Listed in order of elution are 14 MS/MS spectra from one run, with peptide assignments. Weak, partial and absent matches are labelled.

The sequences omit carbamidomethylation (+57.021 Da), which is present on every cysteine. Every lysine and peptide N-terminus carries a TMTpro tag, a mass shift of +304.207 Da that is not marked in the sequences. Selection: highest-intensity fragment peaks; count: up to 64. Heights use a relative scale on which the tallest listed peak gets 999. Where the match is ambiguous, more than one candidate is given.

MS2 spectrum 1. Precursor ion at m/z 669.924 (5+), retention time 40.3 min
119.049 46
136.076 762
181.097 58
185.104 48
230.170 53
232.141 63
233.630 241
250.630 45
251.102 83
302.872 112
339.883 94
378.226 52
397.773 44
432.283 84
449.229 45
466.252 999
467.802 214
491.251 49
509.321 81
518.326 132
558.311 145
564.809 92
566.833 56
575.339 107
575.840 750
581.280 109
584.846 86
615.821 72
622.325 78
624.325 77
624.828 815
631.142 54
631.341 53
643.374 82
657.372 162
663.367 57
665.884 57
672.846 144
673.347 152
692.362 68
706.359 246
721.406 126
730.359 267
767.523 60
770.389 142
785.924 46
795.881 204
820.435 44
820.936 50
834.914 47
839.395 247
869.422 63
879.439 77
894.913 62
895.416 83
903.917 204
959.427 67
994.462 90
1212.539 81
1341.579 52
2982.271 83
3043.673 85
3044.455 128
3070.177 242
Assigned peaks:
* 232.141 = y2 +GR
* 185.104 = y3++ +H
* 466.252 = y4 +P
* 233.630 = y4++
* 581.280 = y5 +D
* 564.809 = y7++ +KD
* 622.325 = y8++ +D
* 672.846 = y9++ +T
* 730.359 = y10++ +D
* 795.881 = y11++ +M
* 839.395 = y12++ +S
* 903.917 = y13++ +E
* 397.773 = b2++ +KG
* 624.828 = b6++
* 706.359 = b7++ +Y
* 770.389 = b8++ +Q
* 834.914 = b9++ +E
* 449.229 = y4-NH3
* 894.913 = y13-H2O++
* 959.427 = y14-NH3++
* 432.283 = b3-H3PO4++
* 467.802 = b4-H3PO4++
* 518.326 = b5-H3PO4++
* 558.311 = b5-H2O++
* 575.840 = b6-H3PO4++
* 615.821 = b6-H2O++
* 657.372 = b7-H3PO4++
* 721.406 = b8-H3PO4++
* 785.924 = b9-H3PO4++
* 869.422 = b10-H2O++
* 663.367 = int DKD
* 136.076 = imm. Y
* 673.347 = y9++ isotope
* 895.416 = y13-H2O++ isotope
Top candidate: KGS(+79.97)ATDYQESMDTDKDDPHGR [confident]
Formula: C118[13C]21H221N32[15N]6O52PS; Share of listed intensity explained: 75%

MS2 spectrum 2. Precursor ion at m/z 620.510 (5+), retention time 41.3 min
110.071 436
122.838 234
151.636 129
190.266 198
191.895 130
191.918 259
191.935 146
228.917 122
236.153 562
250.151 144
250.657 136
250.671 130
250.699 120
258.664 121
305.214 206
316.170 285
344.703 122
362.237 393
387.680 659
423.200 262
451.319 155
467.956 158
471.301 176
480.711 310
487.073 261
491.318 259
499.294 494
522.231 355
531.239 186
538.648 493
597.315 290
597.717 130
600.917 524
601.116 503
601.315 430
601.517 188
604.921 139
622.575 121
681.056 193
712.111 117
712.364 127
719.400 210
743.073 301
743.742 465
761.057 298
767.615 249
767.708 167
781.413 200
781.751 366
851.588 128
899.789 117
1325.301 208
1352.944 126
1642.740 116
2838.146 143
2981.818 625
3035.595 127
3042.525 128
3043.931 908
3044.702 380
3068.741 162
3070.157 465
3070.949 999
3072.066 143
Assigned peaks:
* 451.319 = y1 +K
* 467.956 = y9+++
* 538.648 = y11+++ +PD
* 362.237 = b1 +G
* 499.294 = b2 +H
* 250.151 = b2++
* 387.680 = b4++ +CD
* 423.200 = b5++ +A
* 480.711 = b6++ +D
* 522.231 = b7-H3PO4++
* 471.301 = a2
* 600.917 = p-H3PO4^5
* 110.071 = imm. H
* 305.214 = cleaved tag
* 601.116 = p-H3PO4^5 isotope
* 601.315 = p-H3PO4^5 2nd isotope
* 601.517 = p-H3PO4^5 3rd isotope
Top candidate: GHCDADT(+79.97)VSGTPDRRPLLGEEK [doubtful] or GHCDADTVS(+79.97)GTPDRRPLLGEEK [doubtful] or GHCDADTVSGT(+79.97)PDRRPLLGEEK [doubtful]
The peaks do not settle the modification site.
Protein's organism: Mus musculus

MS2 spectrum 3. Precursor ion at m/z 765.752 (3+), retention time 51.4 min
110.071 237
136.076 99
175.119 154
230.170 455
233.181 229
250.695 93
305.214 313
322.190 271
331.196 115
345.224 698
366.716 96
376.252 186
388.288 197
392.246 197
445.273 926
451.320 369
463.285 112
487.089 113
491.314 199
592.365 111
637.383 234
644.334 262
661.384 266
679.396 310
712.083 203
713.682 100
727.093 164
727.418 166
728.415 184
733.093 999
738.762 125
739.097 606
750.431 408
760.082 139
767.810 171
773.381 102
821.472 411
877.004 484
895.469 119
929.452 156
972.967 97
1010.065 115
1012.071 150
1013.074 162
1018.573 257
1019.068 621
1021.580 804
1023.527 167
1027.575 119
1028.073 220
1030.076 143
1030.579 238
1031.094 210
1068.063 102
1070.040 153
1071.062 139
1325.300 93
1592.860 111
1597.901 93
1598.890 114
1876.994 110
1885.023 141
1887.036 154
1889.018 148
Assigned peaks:
* 451.320 = y1 +K
* 637.383 = y3 +GE
* 895.469 = y5 +EE
* 1023.527 = y6 +Q
* 728.415 = y7++ +K
* 877.004 = y10++ +PSL
* 376.252 = b1 +A
* 445.273 = b2-H3PO4
* 733.093 = p-H3PO4+++
* 760.082 = p-NH3+++
* 305.214 = cleaved tag
Top candidate: AS(+79.97)PSLKQEEGEK [fairly confident] or ASPS(+79.97)LKQEEGEK [doubtful]
The peaks do not settle the modification site.
Formula: C78[13C]21H167N18[15N]6O34P; Share of listed intensity explained: 27%; Protein's organism: Mus musculus

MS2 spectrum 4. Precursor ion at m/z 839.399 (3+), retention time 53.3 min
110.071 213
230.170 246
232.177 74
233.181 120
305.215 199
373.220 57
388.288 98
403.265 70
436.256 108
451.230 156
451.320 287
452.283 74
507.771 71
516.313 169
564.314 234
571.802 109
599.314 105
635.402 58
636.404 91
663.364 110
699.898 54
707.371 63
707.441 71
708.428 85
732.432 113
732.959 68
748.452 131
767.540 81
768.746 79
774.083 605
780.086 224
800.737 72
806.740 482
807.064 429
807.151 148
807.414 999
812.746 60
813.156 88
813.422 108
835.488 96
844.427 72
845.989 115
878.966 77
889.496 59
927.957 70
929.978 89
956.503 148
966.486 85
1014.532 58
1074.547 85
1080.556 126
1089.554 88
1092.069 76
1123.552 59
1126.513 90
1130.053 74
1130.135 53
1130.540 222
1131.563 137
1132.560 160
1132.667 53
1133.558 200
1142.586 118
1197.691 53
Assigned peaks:
* 451.320 = y1 +K
* 708.428 = y4 +GAE
* 436.256 = b1 +M
* 564.314 = b2 +Q
* 927.957 = y15-H3PO4++
* 806.740 = p-H3PO4+++
* 305.215 = cleaved tag
Top candidate: MQPQS(+79.97)S(+79.97)GSLRSNAGAEK [doubtful] or MQPQS(+79.97)SGSLRS(+79.97)NAGAEK [doubtful] or MQPQS(+79.97)SGS(+79.97)LRSNAGAEK [doubtful] or MQPQSS(+79.97)GSLRS(+79.97)NAGAEK [doubtful]
The peaks do not settle the modification site.

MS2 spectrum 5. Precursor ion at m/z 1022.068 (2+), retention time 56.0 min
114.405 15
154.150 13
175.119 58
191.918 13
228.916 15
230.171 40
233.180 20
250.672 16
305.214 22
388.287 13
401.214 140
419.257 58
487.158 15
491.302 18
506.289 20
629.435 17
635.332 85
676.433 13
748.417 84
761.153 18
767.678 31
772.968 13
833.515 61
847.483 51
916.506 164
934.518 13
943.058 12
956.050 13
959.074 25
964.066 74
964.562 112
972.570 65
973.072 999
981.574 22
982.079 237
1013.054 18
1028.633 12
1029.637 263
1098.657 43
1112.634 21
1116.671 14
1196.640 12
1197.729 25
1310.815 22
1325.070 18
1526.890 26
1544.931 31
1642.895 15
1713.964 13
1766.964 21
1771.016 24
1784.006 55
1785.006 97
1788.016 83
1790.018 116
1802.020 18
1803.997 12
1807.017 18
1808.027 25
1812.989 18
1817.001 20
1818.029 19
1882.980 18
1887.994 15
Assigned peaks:
* 175.119 = y1 +R
* 401.214 = y3 +PE
* 833.515 = y4 +K
* 1029.637 = y6 +PV
* 1196.640 = y7 +S(+79.97)
* 419.257 = b1 +N
* 506.289 = b2 +S
* 635.332 = b3 +E
* 748.417 = b4 +L
* 847.483 = b5 +V
* 1642.895 = b9
* 1098.657 = y7-H3PO4
* 1197.729 = y8-H3PO4
* 1310.815 = y9-H3PO4
* 1526.890 = y11-H3PO4
* 916.506 = b6-H3PO4
* 1112.634 = b8-H3PO4
* 1544.931 = b9-H3PO4
* 772.968 = b9-H3PO4++
* 1771.016 = b11-H3PO4
* 973.072 = p-H3PO4++
* 1013.054 = p-H2O++
* 629.435 = int PVK
* 305.214 = cleaved tag
Top candidate: NSELVS(+79.97)PVKPER [confident]
Formula: C74[13C]14H150N19[15N]4O29P; Share of listed intensity explained: 62%; Protein's organism: Mus musculus

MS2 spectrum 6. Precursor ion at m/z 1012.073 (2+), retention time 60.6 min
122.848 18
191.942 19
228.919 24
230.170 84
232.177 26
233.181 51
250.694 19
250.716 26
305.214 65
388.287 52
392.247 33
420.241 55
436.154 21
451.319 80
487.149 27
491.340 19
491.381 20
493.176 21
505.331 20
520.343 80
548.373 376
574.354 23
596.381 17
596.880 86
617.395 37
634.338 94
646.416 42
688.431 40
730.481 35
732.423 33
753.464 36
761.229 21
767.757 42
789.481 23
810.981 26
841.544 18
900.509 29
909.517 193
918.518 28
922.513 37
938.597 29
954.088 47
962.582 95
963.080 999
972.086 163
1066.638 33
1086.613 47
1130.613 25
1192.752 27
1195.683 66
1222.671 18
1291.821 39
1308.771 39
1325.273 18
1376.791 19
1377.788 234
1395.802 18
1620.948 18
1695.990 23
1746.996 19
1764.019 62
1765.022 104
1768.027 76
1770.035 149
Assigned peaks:
* 451.319 = y1 +K
* 548.373 = y2 +P
* 420.241 = b1 +D
* 634.338 = b3 +VD
* 1066.638 = b4 +K
* 1195.683 = b5 +E
* 1308.771 = b6 +L
* 617.395 = y3-H3PO4
* 730.481 = y4-H3PO4
* 1291.821 = y6-H3PO4
* 646.416 = y6-H3PO4++
* 753.464 = y8-H3PO4++
* 1377.788 = b7-H3PO4
* 392.247 = a1
* 963.080 = p-H3PO4++
* 305.214 = cleaved tag
Top candidate: DVDKELS(+79.97)PK [confident]
Formula: C68[13C]21H151N14[15N]6O29P; Share of listed intensity explained: 52%; Protein's organism: Mus musculus

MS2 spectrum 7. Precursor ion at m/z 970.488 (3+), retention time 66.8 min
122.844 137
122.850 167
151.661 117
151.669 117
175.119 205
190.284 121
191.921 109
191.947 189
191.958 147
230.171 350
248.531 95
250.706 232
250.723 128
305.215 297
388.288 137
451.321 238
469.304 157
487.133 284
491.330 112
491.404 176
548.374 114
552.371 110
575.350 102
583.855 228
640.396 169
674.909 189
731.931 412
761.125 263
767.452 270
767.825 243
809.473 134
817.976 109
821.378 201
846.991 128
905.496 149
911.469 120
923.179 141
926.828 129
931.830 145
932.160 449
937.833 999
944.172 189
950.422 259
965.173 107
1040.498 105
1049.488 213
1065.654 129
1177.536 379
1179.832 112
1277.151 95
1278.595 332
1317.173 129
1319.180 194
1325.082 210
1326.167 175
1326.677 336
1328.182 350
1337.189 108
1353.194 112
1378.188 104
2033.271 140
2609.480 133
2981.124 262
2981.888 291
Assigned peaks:
* 175.119 = y1 +R
* 821.378 = y8
* 950.422 = y9 +E
* 1049.488 = y10 +V
* 1177.536 = y12 +GA
* 1278.595 = y13 +T
* 469.304 = b3++ +KAE
* 1065.654 = b5 +GA
* 583.855 = b6++ +T
* 640.396 = b7++ +L
* 575.350 = b6-NH3++
* 674.909 = b8-H3PO4++
* 731.931 = b9-H3PO4++
* 767.452 = b10-H3PO4++
* 817.976 = b11-H3PO4++
* 1319.180 = b22-H3PO4++
* 937.833 = p-H3PO4+++
* 305.215 = cleaved tag
Top candidate: KAEGATLS(+79.97)NATGAVESTSQAGDR [confident]
Formula: C104[13C]14H200N31[15N]4O47P; Share of listed intensity explained: 38%; Protein's organism: Mus musculus

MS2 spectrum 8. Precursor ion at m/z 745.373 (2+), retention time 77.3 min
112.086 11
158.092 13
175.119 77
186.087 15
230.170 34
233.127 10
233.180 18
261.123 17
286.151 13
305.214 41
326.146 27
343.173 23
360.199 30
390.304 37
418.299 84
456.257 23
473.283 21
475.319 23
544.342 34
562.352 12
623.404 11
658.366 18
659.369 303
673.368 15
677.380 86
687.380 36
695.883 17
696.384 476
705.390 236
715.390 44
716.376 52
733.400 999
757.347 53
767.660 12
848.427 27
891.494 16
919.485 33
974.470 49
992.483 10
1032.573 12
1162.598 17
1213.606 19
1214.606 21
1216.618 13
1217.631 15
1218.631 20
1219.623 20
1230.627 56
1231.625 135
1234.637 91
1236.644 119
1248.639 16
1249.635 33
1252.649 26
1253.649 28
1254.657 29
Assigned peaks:
* 175.119 = y1 +R
* 360.199 = y3 +GQ
* 473.283 = y4 +L
* 733.400 = y6 +PY
* 848.427 = y7 +D
* 418.299 = b1 +I
* 475.319 = b2 +G
* 757.347 = b4 +S(+79.97)D
* 158.092 = y1-NH3
* 286.151 = y2-NH3
* 343.173 = y3-NH3
* 456.257 = y4-NH3
* 716.376 = y6-NH3
* 974.470 = y9-H3PO4
* 544.342 = b3-H3PO4
* 659.369 = b4-H3PO4
* 919.485 = b6-H3PO4
* 1032.573 = b7-H3PO4
* 390.304 = a1
* 696.384 = p-H3PO4++
* 186.087 = int GQ
* 233.127 = int PY-CO
* 261.123 = int PY
* 112.086 = imm. R-NH3
* 305.214 = cleaved tag
Top candidate: IGS(+79.97)DPYLGQR [confident]
Formula: C56[13C]7H102N15[15N]2O22P; Share of listed intensity explained: 66%; Protein's organism: Mus musculus

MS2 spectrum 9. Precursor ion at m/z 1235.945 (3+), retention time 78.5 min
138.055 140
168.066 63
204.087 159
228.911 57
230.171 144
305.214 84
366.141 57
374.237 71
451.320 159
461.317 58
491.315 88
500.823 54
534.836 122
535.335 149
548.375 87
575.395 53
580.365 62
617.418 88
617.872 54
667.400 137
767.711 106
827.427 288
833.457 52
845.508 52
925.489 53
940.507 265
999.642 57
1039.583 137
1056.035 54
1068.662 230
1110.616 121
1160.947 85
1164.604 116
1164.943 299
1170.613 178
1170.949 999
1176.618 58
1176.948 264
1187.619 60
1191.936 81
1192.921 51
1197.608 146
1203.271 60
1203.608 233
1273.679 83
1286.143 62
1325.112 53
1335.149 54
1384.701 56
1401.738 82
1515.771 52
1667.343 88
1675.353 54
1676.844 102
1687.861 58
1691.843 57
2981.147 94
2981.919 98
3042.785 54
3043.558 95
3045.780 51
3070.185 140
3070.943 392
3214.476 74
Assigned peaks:
* 451.320 = y1 +K
* 580.365 = y2 +E
* 667.400 = y3 +S
* 827.427 = y4 +C
* 940.507 = y5 +I
* 1039.583 = y6 +V
* 1110.616 = y7 +A
* 1273.679 = y8 +Y
* 1401.738 = y9 +Q
* 1515.771 = y10 +N
* 461.317 = b1 +R
* 617.418 = b2 +R
* 999.642 = b6
* 1384.701 = y9-NH3
* 491.315 = b6-H2O++
* 1068.662 = b7-H3PO4
* 534.836 = b7-H3PO4++
* 1325.112 = b20-H2O++
* 1203.271 = p-H3PO4+++
* 305.214 = cleaved tag
* 535.335 = b7-H3PO4++ isotope
* 1203.608 = p-H3PO4+++ isotope
Top candidate: RRPVSVS(+79.97)PSSSQEIS(+79.97)ENQYAVICSEK [doubtful] or RRPVSVS(+79.97)PSSS(+79.97)QEISENQYAVICSEK [doubtful] or RRPVSVS(+79.97)PSS(+79.97)SQEISENQYAVICSEK [doubtful] or RRPVSVS(+79.97)PS(+79.97)SSQEISENQYAVICSEK [doubtful]
The peaks do not settle the modification site.
Protein's organism: Mus musculus

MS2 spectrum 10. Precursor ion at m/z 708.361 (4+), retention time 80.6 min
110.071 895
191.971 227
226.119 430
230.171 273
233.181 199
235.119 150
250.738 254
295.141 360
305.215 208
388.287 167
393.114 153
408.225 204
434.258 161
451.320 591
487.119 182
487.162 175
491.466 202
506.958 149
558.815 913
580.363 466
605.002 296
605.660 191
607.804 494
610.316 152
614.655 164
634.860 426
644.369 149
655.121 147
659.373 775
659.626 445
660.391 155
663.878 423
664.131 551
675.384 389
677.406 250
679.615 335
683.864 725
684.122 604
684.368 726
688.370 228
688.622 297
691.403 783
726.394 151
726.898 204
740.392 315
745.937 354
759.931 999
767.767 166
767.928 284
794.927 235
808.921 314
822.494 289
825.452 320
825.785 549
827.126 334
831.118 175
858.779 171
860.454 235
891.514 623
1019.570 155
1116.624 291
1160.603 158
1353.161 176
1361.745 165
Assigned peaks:
* 451.320 = y1 +K
* 580.363 = y2 +E
* 822.494 = y4 +IE
* 607.804 = y7++ +PQS(+79.97)
* 434.258 = b1 +E
* 610.316 = b5++
* 740.392 = b7++ +FI
* 808.921 = b8++ +H
* 614.655 = b10+++ +PQ
* 691.403 = y3-H2O
* 891.514 = y5-H3PO4
* 1019.570 = y6-H3PO4
* 1116.624 = y7-H3PO4
* 558.815 = y7-H3PO4++
* 634.860 = b6-H3PO4++
* 759.931 = b8-H3PO4++
* 683.864 = p-H3PO4++++
* 226.119 = int PQ
* 235.119 = int HP
* 393.114 = int PQS(+79.97)
* 110.071 = imm. H
* 305.215 = cleaved tag
Top candidate: EGS(+79.97)KEFIHPQS(+79.97)IEEK [confident]
Formula: C101[13C]21H197N23[15N]6O42P2; Share of listed intensity explained: 45%; Protein's organism: Mus musculus

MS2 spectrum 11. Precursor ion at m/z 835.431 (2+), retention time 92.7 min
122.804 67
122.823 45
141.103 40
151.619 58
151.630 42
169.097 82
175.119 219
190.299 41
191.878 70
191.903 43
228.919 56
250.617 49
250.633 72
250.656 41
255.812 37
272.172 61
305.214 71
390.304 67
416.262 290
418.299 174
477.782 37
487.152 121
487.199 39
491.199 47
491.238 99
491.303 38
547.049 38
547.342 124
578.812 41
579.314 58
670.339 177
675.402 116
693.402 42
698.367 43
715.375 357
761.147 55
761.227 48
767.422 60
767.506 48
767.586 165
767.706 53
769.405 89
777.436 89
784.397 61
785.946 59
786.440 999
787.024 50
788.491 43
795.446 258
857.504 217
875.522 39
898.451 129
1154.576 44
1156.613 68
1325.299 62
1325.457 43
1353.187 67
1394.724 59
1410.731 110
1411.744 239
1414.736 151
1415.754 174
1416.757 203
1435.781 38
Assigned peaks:
* 175.119 = y1 +R
* 416.262 = y3 +LQ
* 715.375 = y6 +PSD
* 418.299 = b1 +L
* 547.342 = b2 +E
* 675.402 = b3 +Q
* 788.491 = b4 +L
* 784.397 = y7-H3PO4
* 1154.576 = y10-H3PO4
* 857.504 = b5-H3PO4
* 1156.613 = b8-H3PO4
* 390.304 = a1
* 786.440 = p-H3PO4++
* 305.214 = cleaved tag
Top candidate: LEQLS(+79.97)PSDLQR [confident]
Formula: C62[13C]7H118N17[15N]2O26P; Share of listed intensity explained: 42%; Protein's organism: Mus musculus

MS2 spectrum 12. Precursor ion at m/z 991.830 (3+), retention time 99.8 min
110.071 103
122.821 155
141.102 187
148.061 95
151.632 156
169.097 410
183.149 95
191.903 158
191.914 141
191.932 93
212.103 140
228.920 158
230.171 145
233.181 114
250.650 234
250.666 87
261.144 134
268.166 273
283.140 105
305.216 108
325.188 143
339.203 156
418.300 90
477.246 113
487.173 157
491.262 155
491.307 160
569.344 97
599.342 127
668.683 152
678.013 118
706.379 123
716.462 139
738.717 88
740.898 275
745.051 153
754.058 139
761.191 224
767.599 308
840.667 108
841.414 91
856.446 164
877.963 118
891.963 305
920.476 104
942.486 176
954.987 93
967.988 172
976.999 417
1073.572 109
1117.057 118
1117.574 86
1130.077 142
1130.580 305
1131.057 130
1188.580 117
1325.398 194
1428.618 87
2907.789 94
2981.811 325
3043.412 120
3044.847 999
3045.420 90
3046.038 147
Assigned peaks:
* 148.061 = y1 +E
* 261.144 = y2 +L
* 599.342 = y6
* 569.344 = b5++
* 740.898 = b9++
* 856.446 = b12++ +SSG
* 891.963 = b13++ +A
* 942.486 = b14++ +T
* 1131.057 = b17++ +S(+79.97)PI
* 976.999 = b15-H3PO4++
* 305.216 = cleaved tag
Top candidate: EKEAAGGNDSSGATS(+79.97)PINPAVALE [fairly confident]
Formula: C110[13C]14H204N29[15N]4O48P; Share of listed intensity explained: 19%; Protein's organism: Mus musculus

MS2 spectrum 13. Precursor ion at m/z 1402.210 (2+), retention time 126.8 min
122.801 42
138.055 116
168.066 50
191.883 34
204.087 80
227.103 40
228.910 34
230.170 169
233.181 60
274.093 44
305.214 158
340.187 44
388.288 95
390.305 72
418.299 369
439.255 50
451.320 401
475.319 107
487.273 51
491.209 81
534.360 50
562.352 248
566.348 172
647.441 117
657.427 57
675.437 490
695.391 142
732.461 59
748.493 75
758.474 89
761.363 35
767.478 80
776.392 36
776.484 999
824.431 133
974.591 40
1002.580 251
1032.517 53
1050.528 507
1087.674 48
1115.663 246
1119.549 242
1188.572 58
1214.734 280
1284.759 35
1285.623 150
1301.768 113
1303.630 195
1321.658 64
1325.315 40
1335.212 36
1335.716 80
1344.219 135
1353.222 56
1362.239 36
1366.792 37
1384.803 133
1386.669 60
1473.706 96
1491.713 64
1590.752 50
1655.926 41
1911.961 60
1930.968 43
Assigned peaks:
* 451.320 = y1 +K
* 566.348 = y2 +D
* 695.391 = y3 +E
* 824.431 = y4 +E
* 1050.528 = y6 +PE
* 418.299 = b1 +L
* 475.319 = b2 +G
* 562.352 = b3 +S
* 675.437 = b4 +L
* 776.484 = b5 +T
* 1002.580 = b7 +PE
* 1115.663 = b8 +I
* 1214.734 = b9 +V
* 1301.768 = b10 +S
* 1032.517 = y6-H2O
* 1119.549 = y7-H3PO4
* 1303.630 = y9-H3PO4
* 1491.713 = y11-H3PO4
* 657.427 = b4-H2O
* 758.474 = b5-H2O
* 1384.803 = b11-H2O
* 1655.926 = b14-H3PO4
* 390.305 = a1
* 534.360 = a3
* 647.441 = a4
* 748.493 = a5
* 974.591 = a7
* 1087.674 = a8
* 1353.222 = p-H3PO4++
* 227.103 = int PE
* 340.187 = int PEI
* 439.255 = int PEIV
* 305.214 = cleaved tag
Top candidate: LGSLTPEIVSTPSS(+79.97)PEEEDK [leaning] or LGSLTPEIVST(+79.97)PSSPEEEDK [doubtful] or LGSLTPEIVSTPS(+79.97)SPEEEDK [doubtful]
The peaks do not settle the modification site.
Protein's organism: Mus musculus

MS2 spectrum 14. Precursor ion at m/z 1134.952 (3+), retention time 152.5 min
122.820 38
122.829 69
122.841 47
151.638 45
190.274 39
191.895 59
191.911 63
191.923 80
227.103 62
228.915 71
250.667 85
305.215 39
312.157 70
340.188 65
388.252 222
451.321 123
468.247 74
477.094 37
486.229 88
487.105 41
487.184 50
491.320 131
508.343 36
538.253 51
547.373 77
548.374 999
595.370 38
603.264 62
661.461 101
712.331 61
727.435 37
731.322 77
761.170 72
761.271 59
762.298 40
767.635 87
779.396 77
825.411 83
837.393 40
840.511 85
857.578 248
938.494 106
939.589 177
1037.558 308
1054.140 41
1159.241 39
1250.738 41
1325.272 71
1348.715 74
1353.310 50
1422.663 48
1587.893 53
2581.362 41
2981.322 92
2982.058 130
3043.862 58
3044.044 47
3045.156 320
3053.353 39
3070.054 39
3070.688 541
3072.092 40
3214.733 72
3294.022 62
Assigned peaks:
* 451.321 = y1 +K
* 548.374 = y2 +P
* 661.461 = y3 +I
* 857.578 = y5 +PV
* 1587.893 = y12
* 486.229 = b1 +T(+79.97)
* 712.331 = b3 +PE
* 825.411 = b4 +L
* 938.494 = b5 +I
* 1037.558 = b6 +V
* 1348.715 = b9 +PVD
* 727.435 = b4-H3PO4
* 840.511 = b5-H3PO4
* 939.589 = b6-H3PO4
* 1250.738 = b9-H3PO4
* 227.103 = int PE
* 312.157 = int PVD
* 340.188 = int PEL
* 468.247 = int PELQ
* 538.253 = int PVDPE
* 603.264 = int PSTSTE
* 305.215 = cleaved tag
Top candidate: T(+79.97)PELIVPVDPELQPSTSTEQPVIPK [fairly confident]
Formula: C138[13C]14H251N30[15N]4O50P; Share of listed intensity explained: 47%; Protein's organism: Mus musculus

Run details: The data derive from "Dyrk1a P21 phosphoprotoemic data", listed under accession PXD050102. The sample is from Mus musculus. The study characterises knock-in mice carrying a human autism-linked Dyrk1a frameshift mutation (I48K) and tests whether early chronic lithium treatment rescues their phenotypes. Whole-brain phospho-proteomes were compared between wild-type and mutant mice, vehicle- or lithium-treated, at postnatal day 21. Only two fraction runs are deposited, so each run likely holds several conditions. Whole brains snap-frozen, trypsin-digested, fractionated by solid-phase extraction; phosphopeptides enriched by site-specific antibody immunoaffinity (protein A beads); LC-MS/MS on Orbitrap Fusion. Sample details: material: whole brain; time: postnatal day 21; extract: phosphopeptide immunoaffinity enrichment. The proteins had been digested by trypsin. Peptides were fragmented with HCD and the spectra were recorded on Orbitrap Fusion.